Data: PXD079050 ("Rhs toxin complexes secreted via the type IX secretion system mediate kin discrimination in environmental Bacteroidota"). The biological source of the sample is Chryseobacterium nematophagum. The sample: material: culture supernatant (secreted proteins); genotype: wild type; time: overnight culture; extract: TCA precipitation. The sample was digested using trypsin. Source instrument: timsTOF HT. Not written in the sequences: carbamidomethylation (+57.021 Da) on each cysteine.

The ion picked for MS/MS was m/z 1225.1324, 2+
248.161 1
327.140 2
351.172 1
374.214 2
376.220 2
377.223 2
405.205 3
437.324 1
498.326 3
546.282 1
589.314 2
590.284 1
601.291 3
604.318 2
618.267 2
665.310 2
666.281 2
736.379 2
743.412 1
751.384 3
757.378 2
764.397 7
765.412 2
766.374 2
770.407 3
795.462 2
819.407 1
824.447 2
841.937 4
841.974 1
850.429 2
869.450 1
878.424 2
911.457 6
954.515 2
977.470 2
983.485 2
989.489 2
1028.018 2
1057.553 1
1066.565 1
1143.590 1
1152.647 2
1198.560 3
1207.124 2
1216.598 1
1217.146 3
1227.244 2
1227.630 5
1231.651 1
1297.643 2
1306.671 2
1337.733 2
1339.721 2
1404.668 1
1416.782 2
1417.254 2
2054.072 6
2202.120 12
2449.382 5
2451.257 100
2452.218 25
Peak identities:
ion	m/z
y2 +TK	248.161
y4 +GA	376.220
y7 +PQY	764.397
y8 +F	911.457
y10 +KI	1152.647
y12 +GQ	1337.733
y18	2054.072
b8	983.485
b19	2202.120
b6-18	751.384
Peptide: FTFPYLVDEGQKIFPQYGATK (confidence 90%)
Precursor error: +5.6 ppm
Share of listed intensity explained: 16%
Backbone bonds with an ion: 8 of 20
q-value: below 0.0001
Measured neutral mass: 2448.250 Da